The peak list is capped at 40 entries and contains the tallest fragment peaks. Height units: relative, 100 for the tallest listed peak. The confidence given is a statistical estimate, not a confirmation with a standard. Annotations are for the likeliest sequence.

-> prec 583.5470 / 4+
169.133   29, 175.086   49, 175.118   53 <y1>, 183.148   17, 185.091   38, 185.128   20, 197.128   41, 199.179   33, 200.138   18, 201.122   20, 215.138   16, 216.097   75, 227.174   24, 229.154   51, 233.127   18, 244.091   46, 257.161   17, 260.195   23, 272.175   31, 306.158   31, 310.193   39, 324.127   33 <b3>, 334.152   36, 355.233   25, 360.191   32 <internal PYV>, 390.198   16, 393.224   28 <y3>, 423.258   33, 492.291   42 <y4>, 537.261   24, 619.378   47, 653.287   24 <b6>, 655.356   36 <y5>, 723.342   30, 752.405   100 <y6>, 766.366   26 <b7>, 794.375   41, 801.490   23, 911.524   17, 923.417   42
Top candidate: GEHLTDLKQLENNSPYVAFR
ID confidence: fairly confident, 90%
Other possibilities: none found
Modifications: none
Elemental formula: C103H159N29O33
Calculated mass: 2330.1655 Da
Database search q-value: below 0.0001
Taxon: Phaeodactylum tricornutum
Residues whose order the peaks leave open: G1-H3, L4-D6, K8-S14, A18-F19

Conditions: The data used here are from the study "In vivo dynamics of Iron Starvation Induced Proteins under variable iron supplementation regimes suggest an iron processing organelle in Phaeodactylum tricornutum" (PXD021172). The analysed material came from Phaeodactylum tricornutum. Sample conditions: material: cells. Digestion was done with trypsin. MS/MS acquired on Q Exactive Plus.